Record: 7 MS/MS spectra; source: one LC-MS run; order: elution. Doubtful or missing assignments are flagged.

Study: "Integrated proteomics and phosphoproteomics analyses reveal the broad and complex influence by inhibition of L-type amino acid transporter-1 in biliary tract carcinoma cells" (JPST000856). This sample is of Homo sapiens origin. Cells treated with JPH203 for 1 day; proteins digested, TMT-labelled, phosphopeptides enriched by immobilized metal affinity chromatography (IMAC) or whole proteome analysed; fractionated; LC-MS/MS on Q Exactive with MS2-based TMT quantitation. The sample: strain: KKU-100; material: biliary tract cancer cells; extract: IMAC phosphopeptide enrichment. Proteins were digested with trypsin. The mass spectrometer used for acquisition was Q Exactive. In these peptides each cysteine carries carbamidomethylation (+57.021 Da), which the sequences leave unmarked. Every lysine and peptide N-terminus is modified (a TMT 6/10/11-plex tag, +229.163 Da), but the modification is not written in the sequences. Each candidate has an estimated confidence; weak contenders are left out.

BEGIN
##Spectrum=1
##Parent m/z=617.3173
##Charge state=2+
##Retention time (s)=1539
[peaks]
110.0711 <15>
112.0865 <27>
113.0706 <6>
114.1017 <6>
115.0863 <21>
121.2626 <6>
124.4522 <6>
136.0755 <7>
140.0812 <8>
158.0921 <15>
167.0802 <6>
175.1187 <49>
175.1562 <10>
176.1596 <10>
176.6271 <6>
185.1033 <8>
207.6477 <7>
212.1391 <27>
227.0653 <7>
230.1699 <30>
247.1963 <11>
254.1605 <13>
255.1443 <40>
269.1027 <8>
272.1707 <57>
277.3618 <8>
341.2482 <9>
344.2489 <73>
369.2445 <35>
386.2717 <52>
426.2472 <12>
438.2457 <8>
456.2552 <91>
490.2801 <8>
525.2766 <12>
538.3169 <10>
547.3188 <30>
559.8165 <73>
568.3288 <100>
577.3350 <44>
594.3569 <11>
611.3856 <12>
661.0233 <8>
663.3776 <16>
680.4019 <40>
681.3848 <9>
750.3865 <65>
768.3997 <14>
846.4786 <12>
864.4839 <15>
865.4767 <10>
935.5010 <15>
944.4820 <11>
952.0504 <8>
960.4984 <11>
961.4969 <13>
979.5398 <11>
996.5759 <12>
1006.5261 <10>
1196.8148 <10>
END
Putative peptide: RPQS[+79.9663]PSPR
Certainty: 0.80
Other contenders: RPQSPS[+79.9663]PR, 0.15
The peaks do not settle the modification site.
Source protein: Protein SCAF11 (SCAF11, Q99590)
Precursor neutral mass: 1232.620 Da
Fragment matches (top candidate):
175.1187,y1
272.1707,y2
456.2552,y4
386.2717,b1
611.3856,b3
158.0921,y1-NH3
254.1605,y2-H2O
255.1443,y2-NH3
438.2457,y4-H2O
525.2766,y5-H3PO4
750.3865,y7-H3PO4
594.3569,b3-NH3
680.4019,b4-H3PO4
864.4839,b6-H3PO4
568.3288,p-H3PO4^2
112.0865,imm. R-NH3
230.1699,tag ion

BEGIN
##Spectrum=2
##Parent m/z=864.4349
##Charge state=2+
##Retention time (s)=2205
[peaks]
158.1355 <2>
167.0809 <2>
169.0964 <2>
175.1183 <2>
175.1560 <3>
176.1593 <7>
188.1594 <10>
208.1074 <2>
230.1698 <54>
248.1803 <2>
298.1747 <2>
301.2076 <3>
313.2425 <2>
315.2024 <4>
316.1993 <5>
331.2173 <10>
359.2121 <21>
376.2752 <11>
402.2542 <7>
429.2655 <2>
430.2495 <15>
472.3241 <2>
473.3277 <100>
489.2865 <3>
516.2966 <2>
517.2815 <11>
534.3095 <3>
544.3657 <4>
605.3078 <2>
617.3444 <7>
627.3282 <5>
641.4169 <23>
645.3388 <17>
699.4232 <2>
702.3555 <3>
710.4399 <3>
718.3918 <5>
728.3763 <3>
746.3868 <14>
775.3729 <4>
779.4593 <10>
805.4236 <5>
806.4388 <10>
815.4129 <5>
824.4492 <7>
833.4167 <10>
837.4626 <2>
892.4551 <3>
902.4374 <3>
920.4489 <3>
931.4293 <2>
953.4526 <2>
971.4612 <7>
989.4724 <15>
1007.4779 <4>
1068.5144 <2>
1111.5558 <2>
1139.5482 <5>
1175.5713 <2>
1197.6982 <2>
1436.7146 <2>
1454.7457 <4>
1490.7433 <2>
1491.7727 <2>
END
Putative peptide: EASQTSSS[+79.9663]PAPK
Certainty: 0.98
Mods: phosphorylation on S8
Elemental formula: C64[13C]8H121N16[15N]2O28P
Source protein: G1/S-specific cyclin-D3 (CCND3, P30281)
Precursor neutral mass: 1726.855 Da
Fragment matches:
376.2752,y1
473.3277,y2
544.3657,y3
641.4169,y4
359.2121,b1
430.2495,b2
517.2815,b3
645.3388,b4
746.3868,b5
833.4167,b6
920.4489,b7
710.4399,y5-H3PO4
627.3282,b4-H2O
728.3763,b5-H2O
815.4129,b6-H2O
902.4374,b7-H2O
989.4724,b8-H3PO4
331.2173,a1
402.2542,a2
489.2865,a3
617.3444,a4
718.3918,a5
805.4236,a6
892.4551,a7
169.0964,int PA
230.1698,tag ion

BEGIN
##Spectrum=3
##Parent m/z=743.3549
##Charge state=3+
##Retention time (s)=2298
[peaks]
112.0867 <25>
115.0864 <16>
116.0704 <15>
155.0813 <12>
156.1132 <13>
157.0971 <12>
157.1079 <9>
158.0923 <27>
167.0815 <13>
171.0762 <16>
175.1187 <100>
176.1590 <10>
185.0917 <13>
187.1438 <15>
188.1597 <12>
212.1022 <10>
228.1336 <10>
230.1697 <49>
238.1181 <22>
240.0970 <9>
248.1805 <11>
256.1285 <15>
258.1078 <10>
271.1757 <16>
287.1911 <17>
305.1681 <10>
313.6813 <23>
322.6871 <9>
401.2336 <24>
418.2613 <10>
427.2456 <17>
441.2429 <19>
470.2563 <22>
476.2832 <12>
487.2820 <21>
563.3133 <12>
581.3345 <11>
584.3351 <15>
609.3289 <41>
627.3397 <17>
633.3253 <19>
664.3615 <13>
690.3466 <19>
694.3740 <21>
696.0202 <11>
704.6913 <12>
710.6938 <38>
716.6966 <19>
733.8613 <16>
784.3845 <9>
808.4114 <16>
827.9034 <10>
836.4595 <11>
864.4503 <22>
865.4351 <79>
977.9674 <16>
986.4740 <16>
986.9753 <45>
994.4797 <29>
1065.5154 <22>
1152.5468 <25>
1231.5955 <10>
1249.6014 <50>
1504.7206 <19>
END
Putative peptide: GNSRPGT[+79.9663]PSAEGGSTSSTLR
Certainty: 0.75
Other contenders: GNS[+79.9663]RPGTPSAEGGSTSSTLR, 0.20
The peaks do not settle the modification site.
Source protein: General transcription factor IIF subunit 1 (GTF2F1, P35269)
Precursor neutral mass: 2227.043 Da
Fragment matches (top candidate):
175.1187,y1
476.2832,y4
563.3133,y5
664.3615,y6
808.4114,y8
865.4351,y9
994.4797,y10
1065.5154,y11
1152.5468,y12
1249.6014,y13
287.1911,b1
401.2336,b2
322.6871,b4^2
157.1079,y1-H2O
158.0923,y1-NH3
271.1757,y2-NH3
1231.5955,y13-H2O
470.2563,b3-H2O
627.3397,b4-NH3
313.6813,b4-H2O^2
441.2429,b7-H3PO4^2
633.3253,b11-H3PO4^2
690.3466,b13-H3PO4^2
733.8613,b14-H3PO4^2
784.3845,b15-H3PO4^2
827.9034,b16-H3PO4^2
710.6938,p-H3PO4^3
155.0813,int PG
157.0971,int PS-CO
167.0815,int PS-H2O
185.0917,int PS
238.1181,int PSA-H2O
240.0970,int AEG-H2O
256.1285,int PSA
258.1078,int AEG
112.0867,imm. R-NH3
230.1697,tag ion

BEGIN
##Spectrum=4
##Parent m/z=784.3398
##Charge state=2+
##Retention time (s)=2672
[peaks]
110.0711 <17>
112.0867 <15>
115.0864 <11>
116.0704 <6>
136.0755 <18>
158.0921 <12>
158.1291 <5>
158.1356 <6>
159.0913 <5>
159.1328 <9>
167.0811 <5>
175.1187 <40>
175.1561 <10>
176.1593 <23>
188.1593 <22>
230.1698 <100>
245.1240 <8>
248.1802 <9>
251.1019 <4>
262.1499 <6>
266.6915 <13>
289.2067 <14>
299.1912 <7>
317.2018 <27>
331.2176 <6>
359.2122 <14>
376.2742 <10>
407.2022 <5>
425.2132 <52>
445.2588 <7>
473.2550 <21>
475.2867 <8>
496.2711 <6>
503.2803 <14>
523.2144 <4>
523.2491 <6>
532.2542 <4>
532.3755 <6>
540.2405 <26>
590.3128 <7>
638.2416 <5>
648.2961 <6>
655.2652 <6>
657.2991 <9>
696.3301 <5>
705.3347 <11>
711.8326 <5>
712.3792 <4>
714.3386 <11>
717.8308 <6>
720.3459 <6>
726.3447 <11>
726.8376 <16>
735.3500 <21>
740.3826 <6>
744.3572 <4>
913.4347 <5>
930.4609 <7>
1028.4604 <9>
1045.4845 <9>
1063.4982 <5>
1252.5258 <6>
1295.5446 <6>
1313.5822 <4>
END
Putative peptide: SWSS[+79.9663]RDDYSR
Certainty: 0.90
Other contenders: SWS[+79.9663]SRDDYSR, 0.10
The peaks do not settle the modification site.
Mods: phosphorylation on S4
Elemental formula: C60[13C]4H96N18[15N]O25P
Source protein: Eukaryotic translation initiation factor 4B (EIF4B, P23588)
Precursor neutral mass: 1566.665 Da
Fragment matches (top candidate):
175.1187,y1
262.1499,y2
425.2132,y3
540.2405,y4
655.2652,y5
317.2018,b1
503.2803,b2
590.3128,b3
158.0921,y1-NH3
245.1240,y2-NH3
407.2022,y3-H2O
523.2144,y4-NH3
638.2416,y5-NH3
930.4609,b6-H3PO4
1045.4845,b7-H3PO4
523.2491,b7-H3PO4^2
648.2961,b9-H3PO4^2
289.2067,a1
475.2867,a2
735.3500,p-H3PO4^2
251.1019,int YS
112.0867,imm. R-NH3
136.0755,imm. Y
159.0913,imm. W
230.1698,tag ion

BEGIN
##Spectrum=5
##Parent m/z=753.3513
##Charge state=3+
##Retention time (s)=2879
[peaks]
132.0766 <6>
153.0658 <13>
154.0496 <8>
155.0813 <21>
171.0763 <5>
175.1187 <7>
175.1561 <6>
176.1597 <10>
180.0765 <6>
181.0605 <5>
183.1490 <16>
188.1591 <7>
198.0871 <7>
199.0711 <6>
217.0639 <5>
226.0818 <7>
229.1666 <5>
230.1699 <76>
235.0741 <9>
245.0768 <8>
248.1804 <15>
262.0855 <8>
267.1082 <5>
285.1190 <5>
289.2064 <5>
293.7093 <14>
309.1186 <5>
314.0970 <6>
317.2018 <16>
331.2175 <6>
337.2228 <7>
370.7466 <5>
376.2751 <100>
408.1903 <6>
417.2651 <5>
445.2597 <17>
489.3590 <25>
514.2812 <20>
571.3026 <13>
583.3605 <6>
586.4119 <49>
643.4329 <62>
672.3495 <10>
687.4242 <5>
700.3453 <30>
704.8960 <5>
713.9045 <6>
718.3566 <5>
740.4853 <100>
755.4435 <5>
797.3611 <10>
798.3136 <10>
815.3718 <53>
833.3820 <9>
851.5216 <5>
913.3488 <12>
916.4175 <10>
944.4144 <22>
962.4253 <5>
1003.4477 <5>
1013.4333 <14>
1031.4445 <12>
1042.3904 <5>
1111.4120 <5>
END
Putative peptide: SQS[+79.9663]GEDESM[+15.9949]NQPGPIK
Certainty: 0.99
Mods: phosphorylation on S3 and oxidation on M9
Elemental formula: C84[13C]8H151N22[15N]2O37PS
Source protein: Peroxisomal ATPase PEX1 (PEX1, O43933)
Precursor neutral mass: 2257.032 Da
Fragment matches:
376.2751,y1
489.3590,y2
586.4119,y3
293.7093,y3^2
643.4329,y4
740.4853,y5
370.7466,y5^2
317.2018,b1
445.2597,b2
913.3488,b6
1042.3904,b7
851.5216,y6-NH3
962.4253,y15-H2O^2
514.2812,b3-H3PO4
571.3026,b4-H3PO4
700.3453,b5-H3PO4
815.3718,b6-H3PO4
944.4144,b7-H3PO4
1031.4445,b8-H3PO4
1111.4120,b8-H2O
289.2064,a1
417.2651,a2
155.0813,int PG
217.0639,int SM[+15.9949]-H2O
235.0741,int SM[+15.9949]
245.0768,int ED
262.0855,int M[+15.9949]N
230.1699,tag ion

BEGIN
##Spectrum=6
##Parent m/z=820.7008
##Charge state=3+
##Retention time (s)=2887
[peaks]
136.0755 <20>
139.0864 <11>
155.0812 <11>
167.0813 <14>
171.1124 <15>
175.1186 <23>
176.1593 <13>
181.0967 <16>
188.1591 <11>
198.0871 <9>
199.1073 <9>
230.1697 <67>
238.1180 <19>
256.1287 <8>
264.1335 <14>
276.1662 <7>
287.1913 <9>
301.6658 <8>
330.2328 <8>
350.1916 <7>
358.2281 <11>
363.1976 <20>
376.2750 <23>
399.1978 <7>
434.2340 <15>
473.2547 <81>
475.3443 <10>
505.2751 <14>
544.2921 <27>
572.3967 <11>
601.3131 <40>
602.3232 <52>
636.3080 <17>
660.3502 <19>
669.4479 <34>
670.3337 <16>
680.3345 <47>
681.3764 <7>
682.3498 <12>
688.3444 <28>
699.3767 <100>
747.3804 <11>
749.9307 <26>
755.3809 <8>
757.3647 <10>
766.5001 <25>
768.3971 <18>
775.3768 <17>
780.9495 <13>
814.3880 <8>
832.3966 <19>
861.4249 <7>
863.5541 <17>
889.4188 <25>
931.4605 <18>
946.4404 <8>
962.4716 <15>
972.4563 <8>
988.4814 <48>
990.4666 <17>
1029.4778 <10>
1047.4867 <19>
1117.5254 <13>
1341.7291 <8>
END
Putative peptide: GADAGSSGGTGPTEGYS[+79.9663]PPAASTR
Certainty: 0.99
Mods: phosphorylation on S17
Elemental formula: C95[13C]4H156N28[15N]O42P
Source protein: Protein VCF1 (VCF1, Q969W3)
Precursor neutral mass: 2459.081 Da
Fragment matches:
175.1186,y1
276.1662,y2
363.1976,y3
434.2340,y4
505.2751,y5
602.3232,y6
301.6658,y6^2
699.3767,y7
350.1916,y7^2
287.1913,b1
358.2281,b2
473.2547,b3
544.2921,b4
601.3131,b5
688.3444,b6
775.3768,b7
832.3966,b8
889.4188,b9
990.4666,b10
1047.4867,b11
682.3498,y7-NH3
768.3971,y8-H3PO4
931.4605,y9-H3PO4
988.4814,y10-H3PO4
1117.5254,y11-H3PO4
670.3337,b6-H2O
757.3647,b7-H2O
814.3880,b8-H2O
972.4563,b10-H2O
1029.4778,b11-H2O
330.2328,a2
660.3502,a6
747.3804,a7
861.4249,a9
962.4716,a10
155.0812,int GP
171.1124,int PT-CO
181.0967,int PT-H2O
199.1073,int PT
238.1180,int TGP-H2O
256.1287,int TGP
136.0755,imm. Y
230.1697,tag ion

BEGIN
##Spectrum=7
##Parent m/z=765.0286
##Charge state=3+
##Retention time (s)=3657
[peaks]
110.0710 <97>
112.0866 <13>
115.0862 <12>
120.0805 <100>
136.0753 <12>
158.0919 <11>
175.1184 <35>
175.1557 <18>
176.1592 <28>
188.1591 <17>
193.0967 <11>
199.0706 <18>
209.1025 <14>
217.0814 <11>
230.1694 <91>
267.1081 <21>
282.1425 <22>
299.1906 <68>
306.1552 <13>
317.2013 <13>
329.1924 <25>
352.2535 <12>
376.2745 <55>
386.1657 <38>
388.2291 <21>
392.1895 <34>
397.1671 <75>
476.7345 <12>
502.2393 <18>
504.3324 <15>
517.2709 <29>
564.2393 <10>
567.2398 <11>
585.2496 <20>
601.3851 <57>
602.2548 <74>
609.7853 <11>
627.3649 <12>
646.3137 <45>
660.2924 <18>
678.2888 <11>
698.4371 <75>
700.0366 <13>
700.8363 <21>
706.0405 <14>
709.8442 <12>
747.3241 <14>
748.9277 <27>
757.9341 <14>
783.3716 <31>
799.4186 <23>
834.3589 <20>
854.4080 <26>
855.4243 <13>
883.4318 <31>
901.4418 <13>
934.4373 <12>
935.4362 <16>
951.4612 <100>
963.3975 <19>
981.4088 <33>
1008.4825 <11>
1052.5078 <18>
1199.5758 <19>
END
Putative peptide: S[+79.9663]PPSSSEIFTPAHEENVR
Certainty: 0.98
Mods: phosphorylation on S1
Elemental formula: C93[13C]4H151N25[15N]O36P
Source protein: Mapk-regulated corepressor-interacting protein 1 (MCRIP1, C9JLW8)
Precursor neutral mass: 2292.064 Da
Fragment matches:
175.1184,y1
388.2291,y3
517.2709,y4
646.3137,y5
783.3716,y6
392.1895,y6^2
854.4080,y7
951.4612,y8
1052.5078,y9
1199.5758,y10
397.1671,b1
981.4088,b7
158.0919,y1-NH3
934.4373,y8-NH3
660.2924,b4-H2O
747.3241,b5-H2O
834.3589,b6-H2O
883.4318,b7-H3PO4
963.3975,b7-H2O
199.0706,int SE-H2O
209.1025,int AH
217.0814,int SE
267.1081,int HE
282.1425,int PPS
306.1552,int PAH
564.2393,int PAHEE
585.2496,int PPSSSE
110.0710,imm. H
112.0866,imm. R-NH3
120.0805,imm. F
230.1694,tag ion